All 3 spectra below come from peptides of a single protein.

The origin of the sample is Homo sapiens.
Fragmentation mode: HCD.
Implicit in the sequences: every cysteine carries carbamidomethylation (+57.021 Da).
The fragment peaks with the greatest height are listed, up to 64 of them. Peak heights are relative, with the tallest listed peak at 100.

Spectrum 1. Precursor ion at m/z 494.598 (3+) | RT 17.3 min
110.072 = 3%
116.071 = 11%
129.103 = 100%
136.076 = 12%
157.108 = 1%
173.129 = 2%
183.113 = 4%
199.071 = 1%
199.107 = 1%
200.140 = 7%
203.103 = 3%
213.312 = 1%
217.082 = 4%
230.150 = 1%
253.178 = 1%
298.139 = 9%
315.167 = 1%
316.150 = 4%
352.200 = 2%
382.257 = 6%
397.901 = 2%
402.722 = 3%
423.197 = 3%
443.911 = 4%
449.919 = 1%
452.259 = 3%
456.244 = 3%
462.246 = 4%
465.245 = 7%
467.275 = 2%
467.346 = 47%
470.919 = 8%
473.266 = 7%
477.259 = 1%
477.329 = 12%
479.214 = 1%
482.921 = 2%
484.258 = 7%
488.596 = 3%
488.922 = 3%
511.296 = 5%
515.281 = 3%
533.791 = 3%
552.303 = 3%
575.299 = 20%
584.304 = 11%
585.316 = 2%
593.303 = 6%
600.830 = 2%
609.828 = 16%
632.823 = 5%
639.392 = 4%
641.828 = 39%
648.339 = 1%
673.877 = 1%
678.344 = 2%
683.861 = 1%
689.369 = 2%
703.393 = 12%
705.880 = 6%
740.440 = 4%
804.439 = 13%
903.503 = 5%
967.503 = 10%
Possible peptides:
1. AKDTVYTKGRVM(ox)P [confident]
What each peak is: 641.828 (y11(2+)), 575.299 (y5), 609.828 (y11-CH4SO(2+)), 804.439 (y7), 703.393 (y6), 136.076 (Y immonium), 116.071 (y1), 584.304 (y10(2+)), 967.503 (y8), 298.139 (b3-NH3), 470.919 (y12(3+)), 484.258 (y8(2+)), 473.266 (precursor-CH4SO(3+)), 200.140 (b2), 705.880 (y12(2+)), 632.823 (y11-H2O(2+)), 511.296 (y5-CH4SO), 903.503 (y8-CH4SO), 316.150 (DTV internal), 217.082 (DT internal), 183.113 (b2-NH3), 639.392 (y6-CH4SO), 740.440 (y7-CH4SO), 515.281 (b5), 402.722 (y7(2+)), 552.303 (b10-NH3(2+)), 488.922 (precursor-NH3(3+)), 488.596 (precursor-H2O(3+)), 452.259 (y8-CH4SO(2+)), 533.791 (y9(2+)), 352.200 (y6(2+)), 678.344 (b6), 315.167 (b3), 673.877 (y12-CH4SO(2+)), 199.071 (DT-H2O internal), 683.861 (b12(2+)), 230.150 (TK internal), 199.107 (y2-CH4SO), 479.214 (DTVY internal)

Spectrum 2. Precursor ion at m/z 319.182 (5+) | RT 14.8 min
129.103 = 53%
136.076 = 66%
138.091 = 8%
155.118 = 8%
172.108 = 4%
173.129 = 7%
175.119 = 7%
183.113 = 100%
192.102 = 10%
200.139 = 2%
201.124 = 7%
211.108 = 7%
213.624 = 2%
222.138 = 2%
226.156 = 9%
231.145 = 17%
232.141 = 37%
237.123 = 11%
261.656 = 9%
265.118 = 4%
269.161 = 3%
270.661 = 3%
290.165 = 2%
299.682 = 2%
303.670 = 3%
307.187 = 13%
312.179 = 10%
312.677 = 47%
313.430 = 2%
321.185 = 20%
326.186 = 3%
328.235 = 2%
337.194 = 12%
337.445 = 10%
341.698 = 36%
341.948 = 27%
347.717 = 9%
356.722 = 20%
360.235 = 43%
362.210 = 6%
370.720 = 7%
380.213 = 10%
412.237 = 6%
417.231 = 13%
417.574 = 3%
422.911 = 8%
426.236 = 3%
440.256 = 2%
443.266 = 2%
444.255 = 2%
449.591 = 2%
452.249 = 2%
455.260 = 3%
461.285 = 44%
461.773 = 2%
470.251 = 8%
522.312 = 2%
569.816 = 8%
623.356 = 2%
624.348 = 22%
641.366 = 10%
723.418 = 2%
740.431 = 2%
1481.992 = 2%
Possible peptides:
1. EVPKAKDTVYTKGR [confident]
What each peak is: 136.076 (Y immonium), 312.677 (y5(2+)), 461.285 (y4), 360.235 (y3), 232.141 (y2), 624.348 (y5), 231.145 (y4(2+)), 237.123 (YT-CO internal), 641.366 (PKAKDT internal), 380.213 (y10(3+)), 226.156 (PK internal), 470.251 (y8(2+)), 569.816 (y10(2+)), 422.911 (y11(3+)), 175.119 (y1), 201.124 (a2), 211.108 (b2-H2O), 362.210 (y6(2+)), 172.108 (y3-NH3(2+)), 265.118 (YT internal), 303.670 (y5-H2O(2+)), 426.236 (b8-H2O(2+)), 455.260 (y12(3+)), 222.138 (y4-H2O(2+)), 328.235 (KAK internal), 200.139 (KA internal), 443.266 (y4-H2O), 444.255 (y4-NH3), 723.418 (y6)

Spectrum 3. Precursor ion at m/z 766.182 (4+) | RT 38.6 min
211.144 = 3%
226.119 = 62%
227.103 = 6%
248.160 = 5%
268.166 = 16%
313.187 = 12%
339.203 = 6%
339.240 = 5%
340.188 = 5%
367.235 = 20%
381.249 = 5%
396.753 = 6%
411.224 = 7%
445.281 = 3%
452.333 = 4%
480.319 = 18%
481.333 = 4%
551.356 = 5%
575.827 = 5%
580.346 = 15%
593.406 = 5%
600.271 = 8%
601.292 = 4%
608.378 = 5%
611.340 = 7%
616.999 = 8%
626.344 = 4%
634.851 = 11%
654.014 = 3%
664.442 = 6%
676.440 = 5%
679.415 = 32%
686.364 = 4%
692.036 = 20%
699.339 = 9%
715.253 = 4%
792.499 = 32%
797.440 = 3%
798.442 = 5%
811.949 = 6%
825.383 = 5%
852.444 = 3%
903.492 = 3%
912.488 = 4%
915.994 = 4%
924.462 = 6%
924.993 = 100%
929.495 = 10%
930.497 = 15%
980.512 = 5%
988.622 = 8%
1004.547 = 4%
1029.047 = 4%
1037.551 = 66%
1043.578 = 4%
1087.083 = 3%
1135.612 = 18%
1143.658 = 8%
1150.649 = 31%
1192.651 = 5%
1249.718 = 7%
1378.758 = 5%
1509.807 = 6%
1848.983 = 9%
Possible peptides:
1. LAQPAVVLPVPQPEIMEVPKAKDTVYTK [confident]
What each peak is: 924.993 (y16(2+)), 1037.551 (y18(2+)), 226.119 (QP internal), 792.499 (b8), 679.415 (b7), 1150.649 (y10), 367.235 (PAVV internal), 692.036 (y18(3+)), 1135.612 (y20(2+)), 480.319 (PAVVL internal), 268.166 (PAV internal), 580.346 (b6), 313.187 (b3), 1848.983 (y16), 699.339 (PEIMEV internal), 616.999 (y16(3+)), 600.271 (PEIME internal), 988.622 (b10), 611.340 (y5), 411.224 (y3), 1249.718 (y11), 811.949 (y14(2+)), 1509.807 (y13), 227.103 (PE internal), 980.512 (y17-NH3(2+)), 575.827 (y10(2+)), 1378.758 (y12), 340.188 (PEI internal), 248.160 (y2), 915.994 (y16-H2O(2+)), 211.144 (LP internal), 1087.083 (y19(2+))

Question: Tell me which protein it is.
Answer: Beta-casein (CSN2, P05814).

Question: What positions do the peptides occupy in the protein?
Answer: LAQPAVVLPVPQPEIMEVPKAKDTVYTK (84-111), EVPKAKDTVYTKGR (100-113), AKDTVYTKGRVMP (104-116).

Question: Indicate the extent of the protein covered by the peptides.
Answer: They account for 33 of the protein's 226 residues (15%).